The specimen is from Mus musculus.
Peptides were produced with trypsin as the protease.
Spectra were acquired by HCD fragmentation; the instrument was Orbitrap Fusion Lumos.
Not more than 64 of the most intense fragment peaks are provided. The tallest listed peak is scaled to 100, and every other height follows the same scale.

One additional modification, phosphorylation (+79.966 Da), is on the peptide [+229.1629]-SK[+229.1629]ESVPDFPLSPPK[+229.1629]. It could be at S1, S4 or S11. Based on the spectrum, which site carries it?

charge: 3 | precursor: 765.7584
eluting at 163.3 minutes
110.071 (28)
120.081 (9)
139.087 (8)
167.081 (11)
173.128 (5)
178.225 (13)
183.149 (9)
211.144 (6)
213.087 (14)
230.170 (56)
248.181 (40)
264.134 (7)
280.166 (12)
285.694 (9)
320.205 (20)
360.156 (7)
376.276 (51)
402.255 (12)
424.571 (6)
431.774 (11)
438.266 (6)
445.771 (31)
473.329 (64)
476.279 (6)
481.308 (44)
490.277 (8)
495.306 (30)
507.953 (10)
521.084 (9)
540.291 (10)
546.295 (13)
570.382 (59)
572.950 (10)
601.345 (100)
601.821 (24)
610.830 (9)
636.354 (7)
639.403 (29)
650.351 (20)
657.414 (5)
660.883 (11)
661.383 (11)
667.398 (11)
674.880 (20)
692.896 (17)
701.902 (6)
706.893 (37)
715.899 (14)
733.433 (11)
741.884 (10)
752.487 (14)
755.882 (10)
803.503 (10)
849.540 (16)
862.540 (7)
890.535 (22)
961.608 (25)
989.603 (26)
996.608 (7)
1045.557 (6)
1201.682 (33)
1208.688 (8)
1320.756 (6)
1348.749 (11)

The location is S11: [+229.1629]-SK[+229.1629]ESVPDFPLS[+79.9663]PPK[+229.1629]. Evidence: b4²⁺ at 445.771, b7²⁺ at 601.345 and b7 at 1201.682. Fits S11. Does not fit S4. ion(s): b4²⁺ at 445.771, b7²⁺ at 601.345 and b7 at 1201.682 | fits: S11 | does not fit: S1.

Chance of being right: 99%
Fragment annotation:
120.081: imm F
183.149: internal PL-CO
211.144: internal PL
213.087: internal PD
230.170: cleaved tag
285.694: y3²⁺
320.205: y4-H3PO4²⁺
360.156: internal PDF
376.276: y1
402.255: b3²⁺
445.771: b4²⁺
473.329: y2
495.306: b5²⁺
570.382: y3
601.345: b7²⁺
639.403: y4-H3PO4
674.880: b8²⁺
752.487: y5-H3PO4
803.503: b3
849.540: y6-H3PO4
862.540: a4
890.535: b4
961.608: a5
989.603: b5
996.608: y7-H3PO4
1201.682: b7
1208.688: y9-H3PO4
1320.756: a8
1348.749: b8